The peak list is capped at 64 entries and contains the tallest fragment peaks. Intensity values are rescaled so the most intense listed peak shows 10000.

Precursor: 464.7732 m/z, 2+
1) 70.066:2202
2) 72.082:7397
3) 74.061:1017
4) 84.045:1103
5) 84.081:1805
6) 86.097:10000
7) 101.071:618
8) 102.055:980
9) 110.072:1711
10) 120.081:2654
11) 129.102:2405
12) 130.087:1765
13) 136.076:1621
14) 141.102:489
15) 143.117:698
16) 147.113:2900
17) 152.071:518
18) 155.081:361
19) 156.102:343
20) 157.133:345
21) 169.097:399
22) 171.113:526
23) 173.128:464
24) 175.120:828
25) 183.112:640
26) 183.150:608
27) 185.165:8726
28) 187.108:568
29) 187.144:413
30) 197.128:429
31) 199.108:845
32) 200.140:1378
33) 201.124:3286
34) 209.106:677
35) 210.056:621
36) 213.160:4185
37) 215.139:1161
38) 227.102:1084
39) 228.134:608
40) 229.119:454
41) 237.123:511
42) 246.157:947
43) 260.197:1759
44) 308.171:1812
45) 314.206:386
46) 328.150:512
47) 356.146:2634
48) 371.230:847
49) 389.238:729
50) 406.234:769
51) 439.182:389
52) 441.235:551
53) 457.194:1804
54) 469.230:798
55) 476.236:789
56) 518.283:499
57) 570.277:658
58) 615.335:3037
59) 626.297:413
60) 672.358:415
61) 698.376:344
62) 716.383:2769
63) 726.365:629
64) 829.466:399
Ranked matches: {"VLTPEEIK": "99%"}
Precursor mass error: +4.5 ppm
Bond coverage: 7 of 7
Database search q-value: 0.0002
Taxon: Caenorhabditis elegans
Fragment annotation:
147.113,y1
260.197,y2
389.238,y3
518.283,y4
615.335,y5
308.171,y5^2+
716.383,y6
829.466,y7
213.160,b2
314.206,b3
129.102,y1-H2O
130.087,y1-NH3
371.230,y3-H2O
698.376,y6-H2O
406.234,y7-H2O^2+
185.165,a2
171.113,int TP-CO
187.144,int LT-CO
197.128,int LT-H2O
199.108,int TP
215.139,int LT
227.102,int PE
328.150,int TPE
356.146,int PEE
441.235,int LTPE
457.194,int TPEE
469.230,int PEEI
70.066,P immonium
72.082,V immonium
74.061,T immonium
84.045,E-H2O immonium
84.081,K-NH3 immonium
86.097,L/I immonium
102.055,E immonium

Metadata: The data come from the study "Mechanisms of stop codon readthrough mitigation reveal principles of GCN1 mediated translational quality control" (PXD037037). Species in the dataset: Caenorhabditis elegans and Homo sapiens. Digestion of the proteins employed trypsin. Precursors were fragmented using HCD; instrument: Q Exactive HF.